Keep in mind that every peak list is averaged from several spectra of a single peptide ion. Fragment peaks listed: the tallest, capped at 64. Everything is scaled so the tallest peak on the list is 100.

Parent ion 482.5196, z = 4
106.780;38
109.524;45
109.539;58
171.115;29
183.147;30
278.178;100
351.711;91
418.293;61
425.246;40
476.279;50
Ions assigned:
y4: 476.279
b1 +[iTRAQ8plex]-L: 418.293
b2++ +H: 278.178
b3++ +F: 351.711
b4++ +F: 425.246
Top hit: [iTRAQ8plex]-LHFFMVGFAPLTSR
Confidence: fairly high, 90%
Calculated monoisotopic mass: 1926.0493 Da | Share of listed intensity explained: 63% | Backbone bonds with an ion: 5 of 13 | Residues whose order the peaks leave open: M5-P10, L11-R14

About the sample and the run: The sample was sourced from Arabidopsis thaliana. The fragments were produced by HCD.